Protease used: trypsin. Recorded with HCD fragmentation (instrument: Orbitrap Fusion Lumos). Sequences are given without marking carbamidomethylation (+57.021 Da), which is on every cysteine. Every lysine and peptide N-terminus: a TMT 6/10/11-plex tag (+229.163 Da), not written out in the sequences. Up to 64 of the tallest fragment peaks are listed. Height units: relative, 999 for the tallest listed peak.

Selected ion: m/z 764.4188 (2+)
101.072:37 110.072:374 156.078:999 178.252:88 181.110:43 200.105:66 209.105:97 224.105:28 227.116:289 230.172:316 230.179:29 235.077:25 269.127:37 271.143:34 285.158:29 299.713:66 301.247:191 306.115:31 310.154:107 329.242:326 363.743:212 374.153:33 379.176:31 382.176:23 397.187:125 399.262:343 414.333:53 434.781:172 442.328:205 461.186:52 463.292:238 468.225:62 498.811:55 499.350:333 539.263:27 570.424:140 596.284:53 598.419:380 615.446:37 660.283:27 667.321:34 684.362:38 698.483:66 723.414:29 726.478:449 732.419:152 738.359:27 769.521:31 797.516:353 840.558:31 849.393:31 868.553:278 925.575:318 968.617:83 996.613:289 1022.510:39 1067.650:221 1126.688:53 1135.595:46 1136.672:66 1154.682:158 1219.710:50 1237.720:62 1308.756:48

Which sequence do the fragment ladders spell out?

The precursor ion (m/z 764.4188, charge 2+) has a neutral mass of 1526.823 Da.

We read the y series from the C-terminus, starting from water plus a proton (19.018):
y1 156.078: +137.060 = H
y2 227.116: +71.038 = A
y3 374.153: +147.037 = M(+15.99)
y4 461.186: +87.033 = S
y? 660.283: +199.097 = maybe A + Q; order not shown
Remaining mass between the last y ion and MH+: 867.55 = an open gap

b series, read from the N-terminus, starting from a proton (1.007):
b1 329.242: +328.235 = V with the terminal +229.16
b2 442.328: +113.086 = L/I
b3 499.350: +57.022 = G
b4 598.419: +99.069 = V
b5 726.478: +128.059 = Q
b6 797.516: +71.038 = A
b7 868.553: +71.037 = A
b8 925.575: +57.022 = G
b9 996.613: +71.038 = A
b10 1067.650: +71.037 = A
b11 1154.682: +87.032 = S
Beyond the last b ion, up to the whole peptide (MH+, less water): 355.14 = an open gap

Match = VIGVQAAGAASM(ox)AH, mass (calc.) = 1526.808 Da. The mass differences alone cannot distinguish L from I.

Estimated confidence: 0.99
Ion assignments: 101.072 (immonium Q), 110.072 (immonium H), 156.078 (y1), 200.105 (QA internal), 209.105 (y2-18), 227.116 (y2), 230.172 (intact tag), 235.077 (SM(ox) internal), 271.143 (QAA internal), 285.158 (GVQ internal), 301.247 (a1), 306.115 (ASM(ox) internal), 310.154 (y3-64), 329.242 (b1), 374.153 (y3), 397.187 (y4-64), 414.333 (a2), 442.328 (b2), 461.186 (y4), 468.225 (y5-64), 499.350 (b3), 539.263 (y6-64), 570.424 (a4), 596.284 (y7-64), 598.419 (b4), 660.283 (y7), 667.321 (y8-64), 698.483 (a5), 726.478 (b5), 732.419 (parent-64^2+), 738.359 (y9-64), 769.521 (a6), 797.516 (b6), 840.558 (a7), 868.553 (b7), 925.575 (b8), 968.617 (a9), 996.613 (b9), 1022.510 (y12-64), 1067.650 (b10), 1126.688 (a11), 1135.595 (y13-64), 1136.672 (b11-18), 1154.682 (b11), 1237.720 (b12-64), 1308.756 (b13-64)